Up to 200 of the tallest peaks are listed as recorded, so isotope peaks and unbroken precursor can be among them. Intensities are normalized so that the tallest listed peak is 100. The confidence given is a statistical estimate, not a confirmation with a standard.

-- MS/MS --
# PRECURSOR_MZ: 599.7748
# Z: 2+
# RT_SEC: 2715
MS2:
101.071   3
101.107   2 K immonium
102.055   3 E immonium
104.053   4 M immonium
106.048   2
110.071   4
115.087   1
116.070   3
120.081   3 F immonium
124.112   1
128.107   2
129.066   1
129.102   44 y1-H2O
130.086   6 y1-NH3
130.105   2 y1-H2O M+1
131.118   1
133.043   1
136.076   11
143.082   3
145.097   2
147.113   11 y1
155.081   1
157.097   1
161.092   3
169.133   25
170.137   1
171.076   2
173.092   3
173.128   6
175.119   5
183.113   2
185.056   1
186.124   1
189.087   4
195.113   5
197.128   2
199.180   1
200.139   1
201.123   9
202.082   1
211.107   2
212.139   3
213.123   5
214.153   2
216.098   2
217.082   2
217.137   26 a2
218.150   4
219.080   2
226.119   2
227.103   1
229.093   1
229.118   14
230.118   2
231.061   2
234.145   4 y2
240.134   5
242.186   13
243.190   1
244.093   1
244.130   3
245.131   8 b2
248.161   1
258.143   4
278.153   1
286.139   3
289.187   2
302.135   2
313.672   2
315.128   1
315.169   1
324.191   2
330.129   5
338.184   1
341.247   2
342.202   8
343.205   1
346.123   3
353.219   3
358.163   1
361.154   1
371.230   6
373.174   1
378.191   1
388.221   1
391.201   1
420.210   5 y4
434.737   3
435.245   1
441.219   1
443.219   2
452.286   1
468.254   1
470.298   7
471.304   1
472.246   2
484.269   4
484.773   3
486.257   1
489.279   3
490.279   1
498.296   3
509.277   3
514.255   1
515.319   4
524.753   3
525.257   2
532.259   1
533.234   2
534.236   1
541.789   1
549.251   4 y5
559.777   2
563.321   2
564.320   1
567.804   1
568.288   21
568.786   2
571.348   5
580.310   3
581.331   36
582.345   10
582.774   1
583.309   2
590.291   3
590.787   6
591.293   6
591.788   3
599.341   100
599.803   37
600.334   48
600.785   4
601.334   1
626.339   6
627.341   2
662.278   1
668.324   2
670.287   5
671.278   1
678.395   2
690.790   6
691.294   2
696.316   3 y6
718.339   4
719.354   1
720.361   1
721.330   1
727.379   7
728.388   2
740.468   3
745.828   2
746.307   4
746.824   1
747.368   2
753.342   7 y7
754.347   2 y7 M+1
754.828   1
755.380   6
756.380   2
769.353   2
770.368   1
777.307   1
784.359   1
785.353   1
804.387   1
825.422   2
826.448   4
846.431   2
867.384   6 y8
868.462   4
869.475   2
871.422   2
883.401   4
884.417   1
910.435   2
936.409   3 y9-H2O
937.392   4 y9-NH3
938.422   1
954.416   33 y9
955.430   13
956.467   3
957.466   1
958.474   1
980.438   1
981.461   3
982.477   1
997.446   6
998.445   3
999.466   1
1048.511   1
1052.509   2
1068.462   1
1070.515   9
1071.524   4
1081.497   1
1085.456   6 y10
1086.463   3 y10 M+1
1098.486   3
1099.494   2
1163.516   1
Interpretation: LMSNGFEGESK [confident, 99%]
Modifications: none | Formula: C50H79N13O19S | Theoretical neutral mass: 1197.5336 Da | Mass error: +1.2 ppm | Matched intensity: 20% | Bonds covered: 9 of 10 | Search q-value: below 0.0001 | Residues the ladder does not order: G8-E9
Probably mixed in: KDEVFAGYAAK (2+), giving y2 218.15, b2 244.13, y3 289.19, b3 373.17, y6 580.31, y7 727.38, b7 747.37, y8 826.45, b8 910.44, b9 981.46, b10 1052.51, y10 1070.52

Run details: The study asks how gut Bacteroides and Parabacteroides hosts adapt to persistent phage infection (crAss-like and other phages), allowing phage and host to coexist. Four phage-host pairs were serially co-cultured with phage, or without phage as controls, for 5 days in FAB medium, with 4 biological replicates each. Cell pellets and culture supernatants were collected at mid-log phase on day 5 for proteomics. Proteins were cut into peptides with trypsin. Instrument and fragmentation method: Orbitrap Exploris 480, HCD.